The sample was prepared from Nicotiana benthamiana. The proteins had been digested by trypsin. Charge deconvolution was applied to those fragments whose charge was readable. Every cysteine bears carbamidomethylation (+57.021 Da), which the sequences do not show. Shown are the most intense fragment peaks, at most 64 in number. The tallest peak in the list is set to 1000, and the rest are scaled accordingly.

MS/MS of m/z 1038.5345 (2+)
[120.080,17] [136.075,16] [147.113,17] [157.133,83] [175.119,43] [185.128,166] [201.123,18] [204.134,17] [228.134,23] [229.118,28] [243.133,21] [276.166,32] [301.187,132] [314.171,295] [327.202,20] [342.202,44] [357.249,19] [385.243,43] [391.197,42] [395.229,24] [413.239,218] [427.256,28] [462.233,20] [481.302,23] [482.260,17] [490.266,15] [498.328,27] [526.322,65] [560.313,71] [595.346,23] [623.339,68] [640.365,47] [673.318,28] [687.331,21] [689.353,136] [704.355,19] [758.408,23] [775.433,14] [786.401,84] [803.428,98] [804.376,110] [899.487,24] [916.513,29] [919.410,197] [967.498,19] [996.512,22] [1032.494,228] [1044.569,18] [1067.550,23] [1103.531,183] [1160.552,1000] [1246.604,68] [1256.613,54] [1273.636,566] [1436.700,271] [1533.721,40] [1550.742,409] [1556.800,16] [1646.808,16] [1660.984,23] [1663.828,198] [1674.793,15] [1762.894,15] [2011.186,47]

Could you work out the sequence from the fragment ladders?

With a charge of 2+, the precursor at m/z 1038.5345 amounts to 2075.054 Da as a neutral molecule.

Reading the y ions from the C-terminus, with water plus a proton (19.018) as the start:
y1 175.119: +156.101 = R
y2 276.166: +101.047 = T
y ion 560.313: +284.147 = a gap that fits F + H, or Q + R (order open)
y ion 689.353: +129.040 = E
y ion 804.376: +115.023 = D
y ion 919.410: +115.034 = D
y ion 1032.494: +113.084 = L/I
y ion 1103.531: +71.037 = A
y ion 1160.552: +57.021 = G
y ion 1273.636: +113.084 = L/I
y ion 1436.700: +163.064 = Y
y ion 1550.742: +114.042 = N
y ion 1663.828: +113.086 = L/I
y ion 1762.894: +99.066 = V
Mass difference, last y ion to MH+: 313.17 = a gap of unknown composition

From a start of one proton (1.007), the b ions read from the N-terminal end:
b2 185.128: +184.121 = a gap that fits A + L/I (order open)
b3 314.171: +129.043 = E
b4 413.239: +99.068 = V
b5 526.322: +113.083 = L/I
b6 640.365: +114.043 = N
b7 803.428: +163.063 = Y
b8 916.513: +113.085 = L/I
b ion 1044.569: +128.056 = a gap that fits Q, or A + G (order open)

Result: [184.121 Da]EVLNYLGALDDE[284.147 Da]TR, incomplete where a mass is shown. L stands for leucine or isoleucine, which have the same mass.

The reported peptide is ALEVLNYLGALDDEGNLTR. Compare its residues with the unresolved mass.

- AL: calculated 184.121, observed 184.121
- GNL: calculated 284.148, observed 284.147
Calculated mass 2075.053 Da; observed 2075.054 Da.

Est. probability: 0.99
Explained peaks: 1160.552 [y11], 1273.636 [y12], 1550.742 [y14], 314.171 [b3], 1436.700 [y13], 1032.494 [y9], 413.239 [b4], 1663.828 [y15], 919.410 [y8], 1103.531 [y10], 185.128 [b2], 689.353 [y6], 804.376 [y7], 803.428 [b7], 786.401 [b7-NH3], 157.133 [a2], 560.313 [y5], 623.339 [b6-NH3], 526.322 [b5], 1256.613 [y12-NH3], 640.365 [b6], 342.202 [internal LEV], 175.119 [y1], 385.243 [a4], 391.197 [internal LNY], 1533.721 [y14-NH3], 276.166 [y2], 916.513 [b8], 229.118 [internal EV], 498.328 [a5], 899.487 [b8-NH3], 395.229 [b4-H2O], 228.134 [internal LN], 243.133 [internal LE], 327.202 [internal VLN], 201.123 [internal EV-CO], 1044.569 [b10], 136.075 [immonium Y], 1646.808 [y15-NH3], 1762.894 [y16], 490.266 [internal VLNY], 775.433 [a7]